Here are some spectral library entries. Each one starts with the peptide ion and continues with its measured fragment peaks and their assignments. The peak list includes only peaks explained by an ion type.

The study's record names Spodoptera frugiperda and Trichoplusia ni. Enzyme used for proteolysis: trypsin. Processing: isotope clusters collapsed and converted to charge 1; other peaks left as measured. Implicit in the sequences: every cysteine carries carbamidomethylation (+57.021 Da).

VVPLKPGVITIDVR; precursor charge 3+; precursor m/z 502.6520
• 158.093 [64] y1-NH3
• 171.149 [799] a2
• 175.119 [358] y1
• 199.144 [200] b2
• 254.149 [117] int. PGV
• 270.180 [157] int. GVI
• 274.188 [999] y2
• 367.235 [63] int. PGVI
• 389.212 [78] y3
• 592.383 [88] int. PLKPGV
• 603.346 [248] y5
• 716.428 [109] y6
• 872.520 [81] y8
• 969.574 [894] y9
• 1097.668 [107] y10
Est. probability: 0.99

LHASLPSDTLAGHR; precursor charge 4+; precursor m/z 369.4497
• 110.072 [674] immonium H
• 156.593 [85] y2++
• 158.092 [118] y1-NH3
• 175.119 [999] y1
• 251.150 [570] b2
• 300.120 [154] int. PSD
• 322.188 [290] b3
• 391.209 [251] b4-H2O
• 401.166 [106] int. PSDT
• 409.220 [346] b4
• 440.236 [769] y4
• 504.293 [146] b5-H2O
• 522.305 [294] b5
• 553.320 [212] y5
• 654.370 [187] y6
• 769.392 [106] y7
• 856.424 [184] y8
Est. probability: 0.99

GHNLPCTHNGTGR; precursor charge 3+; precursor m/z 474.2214
• 110.072 [999] immonium H
• 167.093 [403] a2
• 175.119 [93] y1
• 195.088 [784] b2
• 309.131 [125] b3
• 390.211 [199] y4
• 451.696 [72] y8++
• 504.252 [303] y5
• 641.308 [62] y6
• 742.357 [121] y7
• 902.397 [68] y8
• 999.443 [577] y9
Est. probability: 0.99

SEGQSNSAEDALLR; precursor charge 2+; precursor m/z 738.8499
• 141.066 [50] int. SA-H2O
• 158.092 [62] y1-NH3
• 159.077 [50] int. SA
• 175.119 [539] y1
• 185.128 [61] int. AL
• 186.087 [323] int. GQ
• 189.087 [521] a2
• 199.071 [87] b2-H2O
• 202.082 [70] int. SN
• 217.082 [839] b2
• 256.091 [120] b3-H2O
• 273.117 [112] int. GQS
• 274.103 [145] b3
• 288.203 [207] y2
• 384.152 [50] b4-H2O
• 401.287 [111] y3
• 402.162 [70] b4
• 472.324 [507] y4
• 587.352 [288] y5
• 716.393 [377] y6
• 787.432 [501] y7
• 874.462 [584] y8
• 971.484 [111] y9-NH3
• 988.506 [479] y9
• 1057.530 [70] y10-H2O
• 1058.516 [162] y10-NH3
• 1075.538 [999] y10
• 1185.588 [63] y11-H2O
• 1243.597 [84] y12-NH3
• 1260.619 [232] y12
Est. probability: 0.99

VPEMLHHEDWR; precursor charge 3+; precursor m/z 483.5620
• 110.072 [746] immonium H
• 175.119 [311] y1
• 358.143 [123] int. PEM
• 361.198 [999] y2
• 382.135 [81] int. HED
• 519.194 [100] int. HHED
• 605.267 [121] y4
• 742.326 [478] y5
• 879.385 [334] y6
• 1123.509 [161] y8
• 1252.547 [94] y9
• 1349.604 [79] y10
Est. probability: 0.99